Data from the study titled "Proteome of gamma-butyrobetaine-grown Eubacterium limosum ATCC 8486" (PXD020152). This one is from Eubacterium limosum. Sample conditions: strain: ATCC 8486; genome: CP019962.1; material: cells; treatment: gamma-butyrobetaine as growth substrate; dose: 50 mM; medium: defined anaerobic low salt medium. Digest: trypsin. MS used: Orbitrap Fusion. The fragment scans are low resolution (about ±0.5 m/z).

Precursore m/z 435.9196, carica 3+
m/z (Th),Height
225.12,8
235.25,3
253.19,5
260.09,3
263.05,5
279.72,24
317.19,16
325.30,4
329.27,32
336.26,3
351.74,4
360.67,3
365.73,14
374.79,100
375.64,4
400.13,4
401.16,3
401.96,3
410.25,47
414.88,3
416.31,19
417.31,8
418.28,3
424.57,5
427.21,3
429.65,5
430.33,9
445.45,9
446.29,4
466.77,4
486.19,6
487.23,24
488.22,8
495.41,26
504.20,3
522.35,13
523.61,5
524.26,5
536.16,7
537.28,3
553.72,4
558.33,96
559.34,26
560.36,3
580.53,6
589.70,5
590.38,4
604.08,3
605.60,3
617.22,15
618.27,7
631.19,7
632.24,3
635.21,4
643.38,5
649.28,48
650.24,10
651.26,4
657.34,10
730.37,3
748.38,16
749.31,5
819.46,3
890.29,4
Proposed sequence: VYTGDIVAAVGLK, 99%
Matched intensity: 76%; Cleavages seen: 8 of 12; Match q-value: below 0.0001; Observed mass: 1304.737 Da; Residues whose order the peaks leave open: V1-Y2, T3-D5, L12-K13
Explained peaks: 260.09 y2+ +LK, 317.19 y3+ +G, 416.31 y4+ +V, 487.23 y5+ +A, 558.33 y6+ +A, 279.72 y6++, 657.34 y7+ +V, 329.27 y7++, 522.35 y11++, 263.05 b2+ +VY, 536.16 b5+ +TGD, 649.28 b6+ +I, 748.38 b7+ +V, 374.79 b7++, 819.46 b8+ +A, 410.25 b8++, 495.41 b10++ +AV, 730.37 b7-H2O+, 365.73 b7-H2O++, 336.26 a3+, 417.31 y4+ iso1, 488.22 y5+ iso1, 537.28 b5+ iso1, 559.34 y6+ iso1, 650.24 b6+ iso1, 749.31 b7+ iso1